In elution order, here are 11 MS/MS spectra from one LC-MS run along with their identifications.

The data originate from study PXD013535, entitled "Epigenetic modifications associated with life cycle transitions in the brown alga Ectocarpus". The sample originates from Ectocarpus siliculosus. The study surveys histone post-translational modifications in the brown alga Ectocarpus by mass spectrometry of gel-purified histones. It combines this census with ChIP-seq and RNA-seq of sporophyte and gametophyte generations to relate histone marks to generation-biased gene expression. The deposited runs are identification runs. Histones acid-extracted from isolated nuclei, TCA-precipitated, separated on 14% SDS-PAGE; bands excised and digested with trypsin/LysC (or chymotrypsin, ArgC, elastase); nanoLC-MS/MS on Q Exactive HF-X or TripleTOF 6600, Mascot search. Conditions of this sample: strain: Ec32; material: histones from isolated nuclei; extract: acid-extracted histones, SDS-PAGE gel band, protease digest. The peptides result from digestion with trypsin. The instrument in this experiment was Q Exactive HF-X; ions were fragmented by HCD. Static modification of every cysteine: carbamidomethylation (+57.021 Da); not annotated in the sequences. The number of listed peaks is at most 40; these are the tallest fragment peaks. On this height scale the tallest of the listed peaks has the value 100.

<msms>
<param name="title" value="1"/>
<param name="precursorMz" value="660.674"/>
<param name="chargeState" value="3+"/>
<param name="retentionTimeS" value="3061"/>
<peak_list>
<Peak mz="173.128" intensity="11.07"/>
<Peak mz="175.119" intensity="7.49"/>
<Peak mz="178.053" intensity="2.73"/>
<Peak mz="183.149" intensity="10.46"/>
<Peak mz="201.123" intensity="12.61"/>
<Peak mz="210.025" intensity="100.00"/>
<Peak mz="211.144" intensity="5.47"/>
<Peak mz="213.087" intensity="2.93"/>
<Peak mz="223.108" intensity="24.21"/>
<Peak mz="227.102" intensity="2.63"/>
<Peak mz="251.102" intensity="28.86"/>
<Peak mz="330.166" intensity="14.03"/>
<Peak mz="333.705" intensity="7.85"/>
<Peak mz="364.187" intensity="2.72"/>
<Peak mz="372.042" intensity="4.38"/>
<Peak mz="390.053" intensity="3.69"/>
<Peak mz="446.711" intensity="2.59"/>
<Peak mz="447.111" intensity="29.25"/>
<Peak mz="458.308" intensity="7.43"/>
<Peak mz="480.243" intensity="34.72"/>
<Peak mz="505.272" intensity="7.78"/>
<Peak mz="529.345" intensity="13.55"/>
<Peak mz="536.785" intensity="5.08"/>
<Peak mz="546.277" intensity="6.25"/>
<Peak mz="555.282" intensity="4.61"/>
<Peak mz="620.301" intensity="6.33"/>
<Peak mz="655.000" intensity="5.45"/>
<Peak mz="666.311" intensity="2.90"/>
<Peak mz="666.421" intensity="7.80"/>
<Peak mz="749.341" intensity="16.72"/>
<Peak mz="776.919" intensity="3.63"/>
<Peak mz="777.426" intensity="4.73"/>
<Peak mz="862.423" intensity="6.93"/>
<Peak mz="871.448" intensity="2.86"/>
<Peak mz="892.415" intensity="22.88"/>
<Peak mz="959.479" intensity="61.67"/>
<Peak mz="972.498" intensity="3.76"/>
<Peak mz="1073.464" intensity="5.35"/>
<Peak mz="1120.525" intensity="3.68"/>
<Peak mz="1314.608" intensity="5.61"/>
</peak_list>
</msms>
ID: [Gln->pyro-Glu]-QTGGTNYRPDLQHAALVR
How sure: 0.90
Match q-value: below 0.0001
What each peak is: 175.119 y1+, 213.087 b2+, 333.705 y6++, 458.308 y4+, 529.345 y5+, 655.000 p-NH3+++, 776.919 y13++, 777.426 y13++ isotope, 1073.464 b10+, 1314.608 b12+

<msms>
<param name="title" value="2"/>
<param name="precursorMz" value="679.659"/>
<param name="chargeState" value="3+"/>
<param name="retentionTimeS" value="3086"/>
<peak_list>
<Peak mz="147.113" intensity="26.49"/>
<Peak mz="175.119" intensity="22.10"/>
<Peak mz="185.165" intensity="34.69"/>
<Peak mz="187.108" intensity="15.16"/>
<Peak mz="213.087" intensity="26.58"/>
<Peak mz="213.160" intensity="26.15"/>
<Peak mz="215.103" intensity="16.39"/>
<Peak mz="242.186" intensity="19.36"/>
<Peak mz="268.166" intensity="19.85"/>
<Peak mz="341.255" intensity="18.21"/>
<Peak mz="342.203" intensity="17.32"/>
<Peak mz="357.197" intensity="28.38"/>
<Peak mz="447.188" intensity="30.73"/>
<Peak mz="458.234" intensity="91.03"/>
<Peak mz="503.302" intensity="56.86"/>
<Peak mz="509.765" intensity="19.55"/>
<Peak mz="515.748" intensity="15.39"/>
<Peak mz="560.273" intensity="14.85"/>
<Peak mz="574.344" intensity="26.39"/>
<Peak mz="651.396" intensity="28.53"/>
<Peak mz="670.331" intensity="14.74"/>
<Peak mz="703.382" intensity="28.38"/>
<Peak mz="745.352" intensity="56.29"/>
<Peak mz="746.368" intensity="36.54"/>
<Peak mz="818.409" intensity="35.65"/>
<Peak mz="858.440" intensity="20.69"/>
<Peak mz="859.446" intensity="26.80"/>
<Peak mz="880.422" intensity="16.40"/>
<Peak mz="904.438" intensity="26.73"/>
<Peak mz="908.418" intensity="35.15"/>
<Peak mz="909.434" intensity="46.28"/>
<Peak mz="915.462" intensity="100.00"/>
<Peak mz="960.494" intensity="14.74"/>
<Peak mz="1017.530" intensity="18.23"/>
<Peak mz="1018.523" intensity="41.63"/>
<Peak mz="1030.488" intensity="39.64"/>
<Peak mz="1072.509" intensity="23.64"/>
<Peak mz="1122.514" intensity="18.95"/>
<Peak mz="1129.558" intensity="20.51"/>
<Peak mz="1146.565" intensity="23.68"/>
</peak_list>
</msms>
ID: LPYADQGYVDPDEAPMKK
How sure: 0.98
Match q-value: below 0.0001
What each peak is: 147.113 y1+, 187.108 internal-VD-CO, 213.087 internal-DP, 215.103 internal-VD, 357.197 internal-PMK, 447.188 internal-PYAD, 458.234 y8++, 503.302 y4+, 515.748 y9++, 560.273 b5+, 574.344 y5+, 703.382 y6+, 745.352 b7+, 818.409 y7+, 880.422 a8+, 908.418 b8+, 915.462 y8+, 1030.488 y9+, 1122.514 b10+, 1129.558 y10+

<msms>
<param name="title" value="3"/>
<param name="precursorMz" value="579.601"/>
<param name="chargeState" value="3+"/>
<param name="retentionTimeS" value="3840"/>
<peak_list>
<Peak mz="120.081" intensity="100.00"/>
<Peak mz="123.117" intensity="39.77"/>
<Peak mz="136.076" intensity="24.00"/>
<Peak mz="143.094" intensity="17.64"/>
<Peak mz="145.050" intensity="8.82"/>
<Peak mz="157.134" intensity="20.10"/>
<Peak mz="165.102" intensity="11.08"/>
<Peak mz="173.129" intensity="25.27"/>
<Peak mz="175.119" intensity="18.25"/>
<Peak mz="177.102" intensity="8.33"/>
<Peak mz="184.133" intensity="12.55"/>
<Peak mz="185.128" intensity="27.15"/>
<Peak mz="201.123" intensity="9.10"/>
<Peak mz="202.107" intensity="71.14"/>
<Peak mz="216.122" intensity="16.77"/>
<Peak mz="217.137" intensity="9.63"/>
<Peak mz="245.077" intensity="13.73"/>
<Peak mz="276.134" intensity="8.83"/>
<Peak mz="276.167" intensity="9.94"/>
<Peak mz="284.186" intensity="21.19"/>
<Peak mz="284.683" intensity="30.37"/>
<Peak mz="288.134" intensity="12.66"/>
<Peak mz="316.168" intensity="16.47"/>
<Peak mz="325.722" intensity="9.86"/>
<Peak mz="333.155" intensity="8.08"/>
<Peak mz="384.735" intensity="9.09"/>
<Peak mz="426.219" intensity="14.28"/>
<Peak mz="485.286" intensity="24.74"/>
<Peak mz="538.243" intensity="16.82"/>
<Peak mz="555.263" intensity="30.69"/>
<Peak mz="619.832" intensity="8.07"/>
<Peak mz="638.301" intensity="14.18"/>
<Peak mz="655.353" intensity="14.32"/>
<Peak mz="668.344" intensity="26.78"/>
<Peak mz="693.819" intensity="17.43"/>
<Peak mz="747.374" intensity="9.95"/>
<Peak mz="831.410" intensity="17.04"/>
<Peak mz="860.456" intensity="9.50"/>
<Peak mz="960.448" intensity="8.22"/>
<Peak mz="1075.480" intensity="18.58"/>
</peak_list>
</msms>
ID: EGFQSIDEYLENHR
How sure: 0.99
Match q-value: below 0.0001
What each peak is: 120.081 Imm-F, 136.076 Imm-Y, 175.119 y1+, 333.155 internal-GFQ, 426.219 y3+, 538.243 y8++, 555.263 y4+, 638.301 y10++, 668.344 y5+, 693.819 y11-NH3++, 831.410 y6+, 960.448 y7+, 1075.480 y8+

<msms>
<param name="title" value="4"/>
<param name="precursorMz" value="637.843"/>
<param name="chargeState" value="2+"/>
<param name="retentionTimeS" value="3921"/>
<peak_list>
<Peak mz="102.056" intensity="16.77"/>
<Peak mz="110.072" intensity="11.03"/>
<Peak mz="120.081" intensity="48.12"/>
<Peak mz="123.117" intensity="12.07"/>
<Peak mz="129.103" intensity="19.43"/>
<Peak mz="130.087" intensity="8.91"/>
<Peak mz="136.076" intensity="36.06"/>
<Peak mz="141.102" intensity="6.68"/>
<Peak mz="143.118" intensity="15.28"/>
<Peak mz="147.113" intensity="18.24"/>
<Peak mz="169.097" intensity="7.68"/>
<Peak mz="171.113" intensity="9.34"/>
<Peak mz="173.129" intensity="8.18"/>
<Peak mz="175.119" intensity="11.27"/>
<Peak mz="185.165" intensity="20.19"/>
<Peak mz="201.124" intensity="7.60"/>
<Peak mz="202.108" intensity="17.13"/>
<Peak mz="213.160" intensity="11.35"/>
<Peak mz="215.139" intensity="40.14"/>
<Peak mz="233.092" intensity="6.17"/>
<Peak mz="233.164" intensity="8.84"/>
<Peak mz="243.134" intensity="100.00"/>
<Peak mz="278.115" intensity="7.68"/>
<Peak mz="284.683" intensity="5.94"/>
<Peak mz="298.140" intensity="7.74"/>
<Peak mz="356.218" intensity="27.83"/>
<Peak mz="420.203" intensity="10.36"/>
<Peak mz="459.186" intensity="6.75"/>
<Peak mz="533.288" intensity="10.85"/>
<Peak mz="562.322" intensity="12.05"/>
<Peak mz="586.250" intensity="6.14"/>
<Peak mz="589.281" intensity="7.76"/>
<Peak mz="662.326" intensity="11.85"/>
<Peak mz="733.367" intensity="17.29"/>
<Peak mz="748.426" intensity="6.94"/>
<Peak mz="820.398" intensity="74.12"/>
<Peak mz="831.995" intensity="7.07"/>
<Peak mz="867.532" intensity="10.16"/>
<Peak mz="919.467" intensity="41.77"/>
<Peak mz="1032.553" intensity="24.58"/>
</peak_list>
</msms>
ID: LEIVSAELGGMR
How sure: 0.99
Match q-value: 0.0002
What each peak is: 102.056 Imm-E, 143.118 internal-LG-CO, 171.113 internal-LG, 175.119 y1+, 185.165 internal-IV-CO, 213.160 internal-IV, 215.139 a2+, 243.134 b2+, 356.218 b3+, 420.203 y4+, 533.288 y5+, 662.326 y6+, 733.367 y7+, 820.398 y8+, 919.467 y9+, 1032.553 y10+

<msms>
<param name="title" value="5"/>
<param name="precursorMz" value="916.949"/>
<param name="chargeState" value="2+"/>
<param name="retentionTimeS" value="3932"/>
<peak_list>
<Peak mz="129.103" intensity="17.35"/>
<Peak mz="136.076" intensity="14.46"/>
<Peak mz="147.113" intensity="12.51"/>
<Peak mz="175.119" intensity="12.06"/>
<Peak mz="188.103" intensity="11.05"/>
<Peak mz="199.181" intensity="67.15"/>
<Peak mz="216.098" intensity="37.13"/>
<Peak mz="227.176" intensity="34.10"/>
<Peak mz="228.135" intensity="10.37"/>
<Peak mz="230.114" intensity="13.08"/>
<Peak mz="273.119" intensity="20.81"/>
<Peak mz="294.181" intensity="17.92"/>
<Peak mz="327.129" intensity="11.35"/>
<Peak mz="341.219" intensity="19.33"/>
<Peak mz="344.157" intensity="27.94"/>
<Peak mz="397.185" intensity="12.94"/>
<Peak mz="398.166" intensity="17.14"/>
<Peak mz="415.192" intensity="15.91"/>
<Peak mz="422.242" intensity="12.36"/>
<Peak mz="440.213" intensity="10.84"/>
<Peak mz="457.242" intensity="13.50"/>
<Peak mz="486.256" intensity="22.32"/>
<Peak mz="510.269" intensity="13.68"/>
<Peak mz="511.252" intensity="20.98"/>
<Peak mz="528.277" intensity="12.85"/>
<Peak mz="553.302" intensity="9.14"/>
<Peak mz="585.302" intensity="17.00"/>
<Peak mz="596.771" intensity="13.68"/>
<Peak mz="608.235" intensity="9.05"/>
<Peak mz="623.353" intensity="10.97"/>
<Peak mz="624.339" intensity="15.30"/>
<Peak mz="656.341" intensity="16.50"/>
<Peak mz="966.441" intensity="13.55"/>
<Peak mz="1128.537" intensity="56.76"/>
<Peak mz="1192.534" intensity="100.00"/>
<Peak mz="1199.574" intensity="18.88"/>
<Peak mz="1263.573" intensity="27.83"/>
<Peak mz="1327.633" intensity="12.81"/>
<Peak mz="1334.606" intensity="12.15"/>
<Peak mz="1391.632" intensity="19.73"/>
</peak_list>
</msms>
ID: LINTGAAPEYM[Oxidation]AYQFK
How sure: 0.99
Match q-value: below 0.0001
What each peak is: 129.103 y1-H2O+, 136.076 Imm-Y, 147.113 y1+, 188.103 internal-NT-CO, 199.181 a2+, 216.098 internal-NT, 227.176 b2+, 228.135 internal-IN, 230.114 internal-TGA, 273.119 internal-NTG, 294.181 y2+, 341.219 b3+, 344.157 internal-NTGA, 422.242 y3+, 553.302 b6-NH3+, 585.302 y4+, 596.771 y9++, 608.235 internal-PEYM[Oxidation]A, 623.353 b7-H2O+, 624.339 b7-NH3+, 656.341 y5+, 966.441 y7+, 1128.537 y9-CH4SO+, 1192.534 y9+, 1199.574 y10-CH4SO+, 1263.573 y10+, 1327.633 y12-CH4SO+, 1334.606 y11+, 1391.632 y12+

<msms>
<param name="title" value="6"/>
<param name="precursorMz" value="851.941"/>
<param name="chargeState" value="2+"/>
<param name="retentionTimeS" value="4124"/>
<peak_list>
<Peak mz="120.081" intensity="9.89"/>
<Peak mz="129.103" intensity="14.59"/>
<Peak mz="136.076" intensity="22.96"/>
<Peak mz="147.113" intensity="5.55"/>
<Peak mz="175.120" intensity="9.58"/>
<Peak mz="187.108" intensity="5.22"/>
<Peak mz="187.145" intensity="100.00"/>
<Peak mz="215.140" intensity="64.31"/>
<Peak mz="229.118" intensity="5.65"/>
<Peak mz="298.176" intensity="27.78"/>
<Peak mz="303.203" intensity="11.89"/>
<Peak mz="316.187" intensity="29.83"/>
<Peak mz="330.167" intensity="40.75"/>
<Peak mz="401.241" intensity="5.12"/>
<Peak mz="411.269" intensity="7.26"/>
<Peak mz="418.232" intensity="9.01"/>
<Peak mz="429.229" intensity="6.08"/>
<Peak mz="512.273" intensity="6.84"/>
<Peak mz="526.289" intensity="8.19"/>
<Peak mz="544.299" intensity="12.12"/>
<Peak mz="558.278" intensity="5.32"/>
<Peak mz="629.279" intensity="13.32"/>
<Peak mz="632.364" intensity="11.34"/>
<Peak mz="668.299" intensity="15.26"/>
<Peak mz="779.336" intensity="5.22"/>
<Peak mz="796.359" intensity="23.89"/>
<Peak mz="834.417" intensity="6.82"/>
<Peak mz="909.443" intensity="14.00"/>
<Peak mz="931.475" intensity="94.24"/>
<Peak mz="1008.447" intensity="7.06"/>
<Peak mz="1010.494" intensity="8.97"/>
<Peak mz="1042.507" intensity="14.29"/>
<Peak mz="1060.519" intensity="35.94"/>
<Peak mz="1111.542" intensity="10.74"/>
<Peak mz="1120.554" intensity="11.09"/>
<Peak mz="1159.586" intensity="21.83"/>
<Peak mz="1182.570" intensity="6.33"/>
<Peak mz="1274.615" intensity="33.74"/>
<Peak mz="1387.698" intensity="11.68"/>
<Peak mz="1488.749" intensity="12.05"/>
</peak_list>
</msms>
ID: TITLDVEPSDTIDGVK
How sure: 0.99
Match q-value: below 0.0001
What each peak is: 129.103 y1-H2O+, 147.113 y1+, 187.145 a2+, 215.140 b2+, 229.118 internal-LD, 298.176 b3-H2O+, 303.203 y3+, 316.187 b3+, 330.167 internal-TLD, 418.232 y4+, 526.289 b5-H2O+, 544.299 b5+, 629.279 internal-PSDTID, 632.364 y6+, 834.417 y8+, 931.475 y9+, 1042.507 y10-H2O+, 1060.519 y10+, 1159.586 y11+, 1274.615 y12+, 1387.698 y13+, 1488.749 y14+

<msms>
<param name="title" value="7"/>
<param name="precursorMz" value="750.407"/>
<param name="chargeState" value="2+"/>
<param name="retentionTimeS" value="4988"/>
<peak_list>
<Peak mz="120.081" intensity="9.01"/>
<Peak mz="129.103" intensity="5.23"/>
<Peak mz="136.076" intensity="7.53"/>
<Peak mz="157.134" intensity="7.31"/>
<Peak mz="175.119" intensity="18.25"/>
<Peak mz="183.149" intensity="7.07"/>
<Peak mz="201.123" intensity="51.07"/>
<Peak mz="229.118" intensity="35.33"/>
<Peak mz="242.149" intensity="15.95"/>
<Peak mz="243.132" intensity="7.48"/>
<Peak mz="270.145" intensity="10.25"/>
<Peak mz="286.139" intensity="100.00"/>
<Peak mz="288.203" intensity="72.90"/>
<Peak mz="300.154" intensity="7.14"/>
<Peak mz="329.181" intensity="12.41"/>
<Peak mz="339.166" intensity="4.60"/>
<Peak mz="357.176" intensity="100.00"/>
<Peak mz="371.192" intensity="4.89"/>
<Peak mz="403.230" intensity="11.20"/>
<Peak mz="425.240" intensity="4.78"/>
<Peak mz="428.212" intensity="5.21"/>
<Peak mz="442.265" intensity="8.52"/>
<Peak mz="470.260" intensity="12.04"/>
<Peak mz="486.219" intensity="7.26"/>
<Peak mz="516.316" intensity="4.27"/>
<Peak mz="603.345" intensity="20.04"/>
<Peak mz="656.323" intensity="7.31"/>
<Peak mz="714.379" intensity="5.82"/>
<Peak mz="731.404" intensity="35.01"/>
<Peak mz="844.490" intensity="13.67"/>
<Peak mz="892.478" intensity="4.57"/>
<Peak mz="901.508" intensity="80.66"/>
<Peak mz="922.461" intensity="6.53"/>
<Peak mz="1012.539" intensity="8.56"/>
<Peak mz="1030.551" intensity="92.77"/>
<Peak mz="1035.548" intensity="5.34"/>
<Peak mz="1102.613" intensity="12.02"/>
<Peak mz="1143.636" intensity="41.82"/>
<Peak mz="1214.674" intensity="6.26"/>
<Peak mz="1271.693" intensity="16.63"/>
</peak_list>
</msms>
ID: DLGAIEGIQSLDIR
How sure: 0.99
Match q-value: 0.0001
What each peak is: 175.119 y1+, 201.123 a2+, 229.118 b2+, 242.149 internal-IQ, 243.132 internal-IE, 286.139 b3+, 288.203 y2+, 300.154 internal-IEG, 329.181 a4+, 339.166 b4-H2O+, 357.176 b4+, 371.192 internal-GAIE, 403.230 y3+, 428.212 internal-EGIQ, 442.265 a5+, 470.260 b5+, 516.316 y4+, 603.345 y5+, 656.323 b7+, 714.379 y6-NH3+, 731.404 y6+, 844.490 y7+, 901.508 y8+, 1012.539 y9-H2O+, 1030.551 y9+, 1143.636 y10+, 1214.674 y11+, 1271.693 y12+

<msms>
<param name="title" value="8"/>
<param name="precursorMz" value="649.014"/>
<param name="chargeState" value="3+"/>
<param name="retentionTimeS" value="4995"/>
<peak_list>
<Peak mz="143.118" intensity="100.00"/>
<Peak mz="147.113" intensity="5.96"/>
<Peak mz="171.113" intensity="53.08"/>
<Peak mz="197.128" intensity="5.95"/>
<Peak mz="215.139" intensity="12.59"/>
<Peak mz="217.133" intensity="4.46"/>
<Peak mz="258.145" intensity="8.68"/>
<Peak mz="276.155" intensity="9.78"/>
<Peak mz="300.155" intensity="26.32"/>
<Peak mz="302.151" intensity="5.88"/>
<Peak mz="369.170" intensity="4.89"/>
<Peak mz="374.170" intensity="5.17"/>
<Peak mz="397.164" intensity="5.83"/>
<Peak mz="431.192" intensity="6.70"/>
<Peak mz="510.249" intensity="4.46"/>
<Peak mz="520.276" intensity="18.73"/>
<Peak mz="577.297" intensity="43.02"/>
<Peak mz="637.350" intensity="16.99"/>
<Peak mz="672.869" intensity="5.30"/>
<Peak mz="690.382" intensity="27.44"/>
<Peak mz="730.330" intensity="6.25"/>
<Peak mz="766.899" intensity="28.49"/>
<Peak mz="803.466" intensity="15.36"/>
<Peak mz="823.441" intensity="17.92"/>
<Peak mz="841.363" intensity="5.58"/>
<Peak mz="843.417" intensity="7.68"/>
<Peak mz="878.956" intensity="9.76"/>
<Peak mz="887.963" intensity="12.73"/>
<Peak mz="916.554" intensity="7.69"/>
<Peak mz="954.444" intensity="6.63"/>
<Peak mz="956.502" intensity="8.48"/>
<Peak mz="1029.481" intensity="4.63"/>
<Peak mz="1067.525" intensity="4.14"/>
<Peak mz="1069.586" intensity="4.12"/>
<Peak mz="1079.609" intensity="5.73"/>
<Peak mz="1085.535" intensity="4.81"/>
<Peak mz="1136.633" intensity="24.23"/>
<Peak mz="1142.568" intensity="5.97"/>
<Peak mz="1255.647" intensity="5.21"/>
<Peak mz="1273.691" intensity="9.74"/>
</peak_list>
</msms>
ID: GLEIGMAHGYLLLGPFEK
How sure: 0.99
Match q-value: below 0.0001
What each peak is: 143.118 a2+, 147.113 y1+, 171.113 b2+, 258.145 y2-H2O+, 276.155 y2+, 300.155 b3+, 302.151 internal-IGM, 374.170 internal-PFE, 397.164 internal-GMAH, 431.192 internal-EIGM, 520.276 y4+, 577.297 y5+, 637.350 y11++, 672.869 y12++, 690.382 y6+, 766.899 y14++, 803.466 y7+, 823.441 y15++, 878.956 y16-H2O++, 887.963 y16++, 916.554 y8+, 1029.481 b10+, 1079.609 y9+, 1136.633 y10+, 1142.568 b11+, 1255.647 b12+, 1273.691 y11+

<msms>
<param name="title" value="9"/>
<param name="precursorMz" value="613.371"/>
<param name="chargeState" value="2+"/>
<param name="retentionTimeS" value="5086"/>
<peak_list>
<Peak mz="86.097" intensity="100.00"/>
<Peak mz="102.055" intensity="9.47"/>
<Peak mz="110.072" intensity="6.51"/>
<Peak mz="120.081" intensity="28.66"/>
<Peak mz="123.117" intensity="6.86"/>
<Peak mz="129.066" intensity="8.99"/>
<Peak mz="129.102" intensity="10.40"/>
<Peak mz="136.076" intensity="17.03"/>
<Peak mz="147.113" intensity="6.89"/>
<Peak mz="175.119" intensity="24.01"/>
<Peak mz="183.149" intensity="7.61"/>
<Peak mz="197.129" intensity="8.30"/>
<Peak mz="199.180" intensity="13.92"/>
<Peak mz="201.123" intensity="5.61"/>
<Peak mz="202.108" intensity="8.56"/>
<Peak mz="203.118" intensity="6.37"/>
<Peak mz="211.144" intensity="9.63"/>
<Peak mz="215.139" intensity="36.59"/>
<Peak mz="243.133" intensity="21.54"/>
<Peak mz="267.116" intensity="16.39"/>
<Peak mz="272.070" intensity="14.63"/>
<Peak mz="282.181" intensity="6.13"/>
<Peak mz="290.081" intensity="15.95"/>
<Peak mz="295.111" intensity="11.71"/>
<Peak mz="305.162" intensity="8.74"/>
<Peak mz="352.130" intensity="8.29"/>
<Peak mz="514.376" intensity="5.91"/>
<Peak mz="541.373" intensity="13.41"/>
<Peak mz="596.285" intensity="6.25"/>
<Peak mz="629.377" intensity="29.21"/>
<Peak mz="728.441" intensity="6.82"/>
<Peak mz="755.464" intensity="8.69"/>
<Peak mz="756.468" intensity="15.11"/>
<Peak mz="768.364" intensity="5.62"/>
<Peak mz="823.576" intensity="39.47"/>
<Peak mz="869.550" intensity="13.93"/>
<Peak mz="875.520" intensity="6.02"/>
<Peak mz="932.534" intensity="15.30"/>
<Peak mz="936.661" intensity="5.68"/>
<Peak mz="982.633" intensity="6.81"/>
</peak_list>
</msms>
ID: ECLPLVIIIR
How sure: 0.90
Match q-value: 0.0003
What each peak is: 86.097 Imm-L/I, 102.055 a1+, 175.119 y1+, 272.070 b2-H2O+, 290.081 b2+, 514.376 y4+, 823.576 y7+, 936.661 y8+

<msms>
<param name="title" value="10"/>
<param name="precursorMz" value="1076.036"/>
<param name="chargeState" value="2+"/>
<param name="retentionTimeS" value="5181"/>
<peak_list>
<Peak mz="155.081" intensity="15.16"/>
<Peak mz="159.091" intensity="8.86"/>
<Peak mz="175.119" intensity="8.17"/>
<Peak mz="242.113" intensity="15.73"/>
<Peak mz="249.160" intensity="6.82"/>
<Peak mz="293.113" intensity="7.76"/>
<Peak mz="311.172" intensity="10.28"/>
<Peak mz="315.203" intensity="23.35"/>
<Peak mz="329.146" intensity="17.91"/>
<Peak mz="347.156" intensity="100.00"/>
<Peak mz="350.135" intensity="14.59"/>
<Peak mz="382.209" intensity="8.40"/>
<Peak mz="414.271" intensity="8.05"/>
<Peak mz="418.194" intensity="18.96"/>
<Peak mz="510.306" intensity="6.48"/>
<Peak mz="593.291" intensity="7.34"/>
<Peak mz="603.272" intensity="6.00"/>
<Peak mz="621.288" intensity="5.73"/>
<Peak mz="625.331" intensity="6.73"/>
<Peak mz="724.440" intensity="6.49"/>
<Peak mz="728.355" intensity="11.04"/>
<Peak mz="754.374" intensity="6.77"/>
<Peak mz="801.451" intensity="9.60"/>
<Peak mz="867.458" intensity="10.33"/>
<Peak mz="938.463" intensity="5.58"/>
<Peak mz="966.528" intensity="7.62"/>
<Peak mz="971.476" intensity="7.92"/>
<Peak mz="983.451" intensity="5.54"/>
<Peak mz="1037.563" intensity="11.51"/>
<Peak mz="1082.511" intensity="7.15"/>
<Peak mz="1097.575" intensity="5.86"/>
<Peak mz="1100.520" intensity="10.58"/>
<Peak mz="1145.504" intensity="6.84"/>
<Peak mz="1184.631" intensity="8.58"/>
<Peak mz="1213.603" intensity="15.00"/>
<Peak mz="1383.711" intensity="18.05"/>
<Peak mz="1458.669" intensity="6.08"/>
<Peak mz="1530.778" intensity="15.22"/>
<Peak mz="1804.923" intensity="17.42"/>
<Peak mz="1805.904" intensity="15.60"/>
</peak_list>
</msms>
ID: YEGASLFGLLEDKPAAAAPGSS
How sure: 0.90
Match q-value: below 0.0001
What each peak is: 155.081 internal-PG, 242.113 internal-PGS, 293.113 b2+, 311.172 internal-PAAA, 329.146 y4-H2O+, 347.156 y4+, 350.135 b3+, 382.209 internal-PAAAA, 418.194 y5+, 593.291 a6+, 603.272 b6-H2O+, 621.288 b6+, 728.355 y9+, 938.463 b9+, 971.476 y11+, 1082.511 y12-H2O+, 1100.520 y12+, 1213.603 y13+, 1383.711 y15+, 1530.778 y16+, 1804.923 b18+

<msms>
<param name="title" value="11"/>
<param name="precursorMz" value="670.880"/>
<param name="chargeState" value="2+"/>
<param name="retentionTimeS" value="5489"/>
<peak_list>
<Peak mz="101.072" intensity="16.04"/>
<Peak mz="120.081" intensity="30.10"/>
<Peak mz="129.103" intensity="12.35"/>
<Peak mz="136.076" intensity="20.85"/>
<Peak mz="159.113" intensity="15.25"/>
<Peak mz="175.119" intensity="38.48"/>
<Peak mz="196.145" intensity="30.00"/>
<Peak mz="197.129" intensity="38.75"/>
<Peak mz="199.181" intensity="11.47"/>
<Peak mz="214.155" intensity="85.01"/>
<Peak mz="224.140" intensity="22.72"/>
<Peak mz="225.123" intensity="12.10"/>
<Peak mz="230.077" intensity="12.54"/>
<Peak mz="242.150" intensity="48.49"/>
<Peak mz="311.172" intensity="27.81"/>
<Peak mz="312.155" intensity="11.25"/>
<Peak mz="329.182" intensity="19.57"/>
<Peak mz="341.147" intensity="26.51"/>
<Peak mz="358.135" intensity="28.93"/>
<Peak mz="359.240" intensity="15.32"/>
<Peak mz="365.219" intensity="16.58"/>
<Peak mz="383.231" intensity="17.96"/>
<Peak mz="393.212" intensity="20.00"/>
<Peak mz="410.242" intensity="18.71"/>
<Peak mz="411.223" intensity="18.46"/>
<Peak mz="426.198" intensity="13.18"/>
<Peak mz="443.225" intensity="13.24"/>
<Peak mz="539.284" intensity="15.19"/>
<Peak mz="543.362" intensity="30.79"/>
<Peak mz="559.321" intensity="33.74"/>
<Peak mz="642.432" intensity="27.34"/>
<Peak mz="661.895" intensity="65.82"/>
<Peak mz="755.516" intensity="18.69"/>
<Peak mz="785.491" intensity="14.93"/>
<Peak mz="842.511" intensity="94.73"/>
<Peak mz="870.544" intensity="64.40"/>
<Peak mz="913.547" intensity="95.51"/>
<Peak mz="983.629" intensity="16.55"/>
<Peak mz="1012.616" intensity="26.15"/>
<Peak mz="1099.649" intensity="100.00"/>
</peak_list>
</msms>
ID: AGNDIDLVAALLR
How sure: 0.99
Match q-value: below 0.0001
What each peak is: 101.072 a2+, 175.119 y1+, 358.135 b4+, 543.362 y5+, 642.432 y6+, 755.516 y7+, 870.544 y8+, 983.629 y9+
Probably co-isolated: QLSVAGLIAEAIR, charge 2, m/z 670.90; its peaks: 242.150 b2+, 329.182 b3+, 359.240 y3+, 559.321 y5+, 785.491 y7+, 842.511 y8+, 913.547 y9+, 1012.616 y10+, 1099.649 y11+